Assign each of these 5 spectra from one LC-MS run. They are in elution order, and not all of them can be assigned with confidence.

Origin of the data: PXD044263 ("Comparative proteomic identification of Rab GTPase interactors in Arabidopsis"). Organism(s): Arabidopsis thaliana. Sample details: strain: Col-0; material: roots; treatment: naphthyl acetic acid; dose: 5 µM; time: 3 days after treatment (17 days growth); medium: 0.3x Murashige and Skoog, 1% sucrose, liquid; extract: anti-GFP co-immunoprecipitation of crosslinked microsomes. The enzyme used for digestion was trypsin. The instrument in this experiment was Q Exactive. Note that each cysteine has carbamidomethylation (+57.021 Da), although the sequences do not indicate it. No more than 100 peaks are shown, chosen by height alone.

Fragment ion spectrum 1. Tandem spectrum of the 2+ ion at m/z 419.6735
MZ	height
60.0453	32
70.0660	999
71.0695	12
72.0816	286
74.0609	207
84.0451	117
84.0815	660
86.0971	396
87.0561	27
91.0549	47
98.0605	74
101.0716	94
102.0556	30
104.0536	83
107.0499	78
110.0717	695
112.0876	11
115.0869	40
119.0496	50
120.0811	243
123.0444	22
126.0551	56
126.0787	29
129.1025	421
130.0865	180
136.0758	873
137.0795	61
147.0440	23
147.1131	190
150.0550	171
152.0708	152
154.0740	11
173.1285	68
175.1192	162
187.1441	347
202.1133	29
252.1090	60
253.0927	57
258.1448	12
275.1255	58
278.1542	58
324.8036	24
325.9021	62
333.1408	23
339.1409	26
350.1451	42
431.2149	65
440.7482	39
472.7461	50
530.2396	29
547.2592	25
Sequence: none found

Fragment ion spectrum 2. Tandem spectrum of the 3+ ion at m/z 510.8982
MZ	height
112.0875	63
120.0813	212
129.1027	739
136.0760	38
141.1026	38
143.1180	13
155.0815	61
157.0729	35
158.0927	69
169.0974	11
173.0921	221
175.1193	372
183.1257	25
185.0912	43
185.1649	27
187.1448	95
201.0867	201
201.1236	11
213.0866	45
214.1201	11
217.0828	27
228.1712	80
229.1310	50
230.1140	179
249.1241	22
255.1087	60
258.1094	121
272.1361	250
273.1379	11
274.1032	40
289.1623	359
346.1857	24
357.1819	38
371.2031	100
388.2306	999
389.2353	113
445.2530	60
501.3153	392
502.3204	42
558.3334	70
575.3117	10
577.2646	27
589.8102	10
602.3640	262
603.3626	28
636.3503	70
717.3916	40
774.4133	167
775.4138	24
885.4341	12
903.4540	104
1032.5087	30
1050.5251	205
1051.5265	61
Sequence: no confident match

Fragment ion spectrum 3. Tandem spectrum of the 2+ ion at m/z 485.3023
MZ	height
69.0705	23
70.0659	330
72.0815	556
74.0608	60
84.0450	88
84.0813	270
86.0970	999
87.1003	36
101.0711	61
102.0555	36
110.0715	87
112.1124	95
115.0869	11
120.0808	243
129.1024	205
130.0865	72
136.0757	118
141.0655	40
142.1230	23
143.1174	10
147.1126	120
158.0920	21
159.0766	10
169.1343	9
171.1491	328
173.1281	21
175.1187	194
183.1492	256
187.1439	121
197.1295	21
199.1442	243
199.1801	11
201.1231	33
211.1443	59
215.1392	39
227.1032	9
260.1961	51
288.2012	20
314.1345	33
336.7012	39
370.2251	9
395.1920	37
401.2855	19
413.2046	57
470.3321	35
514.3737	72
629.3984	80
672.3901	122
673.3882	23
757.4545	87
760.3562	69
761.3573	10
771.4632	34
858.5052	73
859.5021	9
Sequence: VVVPESVLK (about even)
Peaks accounted for: imm(L/I) = 86.0970 | imm(V) = 72.0815 | imm(P) = 70.0659 | a(2) = 171.1491 | imm(K-NH3) = 84.0813 | b(2) = 199.1442 | y(1)-H2O = 129.1024 | y(6) = 672.3901 | y(1) = 147.1126 | imm(E-H2O) = 84.0450 | y(1)-NH3 = 130.0865 | internal VPES = 413.2046 | y(2) = 260.1961 | y(4)-NH3++ = 215.1392 | y(6)++ = 336.7012 | imm(L/I) M+1 = 87.1003 | imm(E) = 102.0555 | y(7) = 771.4632 | internal PES = 314.1345 | y(6) M+1 = 673.3882 | internal VP = 197.1295 | internal PE = 227.1032 | internal VP-CO = 169.1343
Probably mixed in: ITQDLILR, 2+, precursor 486.30. Ions: y(1) = 175.1187 | y(2) = 288.2012 | y(3) = 401.2855 | y(4) = 514.3737 | y(5) = 629.3984 | y(6) = 757.4545 | y(7) = 858.5052

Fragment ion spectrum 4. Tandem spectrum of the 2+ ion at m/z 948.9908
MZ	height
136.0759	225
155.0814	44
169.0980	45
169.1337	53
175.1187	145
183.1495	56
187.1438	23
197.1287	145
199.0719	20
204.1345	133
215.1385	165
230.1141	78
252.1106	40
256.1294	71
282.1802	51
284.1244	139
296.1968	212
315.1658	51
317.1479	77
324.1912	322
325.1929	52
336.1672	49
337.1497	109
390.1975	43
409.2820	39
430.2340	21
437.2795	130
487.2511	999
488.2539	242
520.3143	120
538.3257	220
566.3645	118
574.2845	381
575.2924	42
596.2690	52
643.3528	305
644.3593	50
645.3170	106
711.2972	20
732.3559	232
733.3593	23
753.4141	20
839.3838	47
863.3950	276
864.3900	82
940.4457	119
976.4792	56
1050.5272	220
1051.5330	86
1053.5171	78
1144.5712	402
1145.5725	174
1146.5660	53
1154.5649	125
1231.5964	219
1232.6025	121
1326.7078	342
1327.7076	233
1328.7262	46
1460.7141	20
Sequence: unidentified

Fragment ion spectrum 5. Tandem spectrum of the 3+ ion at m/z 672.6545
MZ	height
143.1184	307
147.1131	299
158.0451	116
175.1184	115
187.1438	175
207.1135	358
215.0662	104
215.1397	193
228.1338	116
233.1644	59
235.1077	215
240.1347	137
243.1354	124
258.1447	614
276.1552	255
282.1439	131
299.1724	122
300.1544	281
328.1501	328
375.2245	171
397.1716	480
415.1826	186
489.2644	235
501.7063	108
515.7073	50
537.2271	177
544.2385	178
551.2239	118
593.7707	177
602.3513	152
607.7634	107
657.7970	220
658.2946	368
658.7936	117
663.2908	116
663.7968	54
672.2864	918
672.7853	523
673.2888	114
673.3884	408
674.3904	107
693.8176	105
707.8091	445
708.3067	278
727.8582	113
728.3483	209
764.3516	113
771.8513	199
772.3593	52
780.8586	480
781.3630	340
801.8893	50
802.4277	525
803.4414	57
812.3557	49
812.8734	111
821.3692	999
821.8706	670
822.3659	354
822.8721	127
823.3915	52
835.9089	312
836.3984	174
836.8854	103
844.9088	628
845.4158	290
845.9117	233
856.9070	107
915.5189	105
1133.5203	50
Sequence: YFPEGIRNCYNLNVEK (more likely than not)
Peaks accounted for: b(13)++ = 821.3692 | b(13)++ M+1 = 821.8706 | y(14)-NH3++ = 844.9088 | y(2)-H2O = 258.1447 | b(11)++ = 707.8091 | b(13)++ M+2 = 822.3659 | y(1) = 147.1131 | y(14)-NH3++ M+1 = 845.4158 | internal EGI = 300.1544 | b(11)++ M+1 = 708.3067 | y(2) = 276.1552 | y(4) = 489.2644 | y(14)-NH3++ M+2 = 845.9117 | b(4) = 537.2271 | y(3) = 375.2245 | y(5) = 602.3513 | internal EGI-H2O = 282.1439 | b(13)++ M+3 = 822.8721 | internal CYNL = 551.2239 | b(12)++ = 764.3516 | b(13)-NH3++ = 812.8734 | b(13)-H2O++ = 812.3557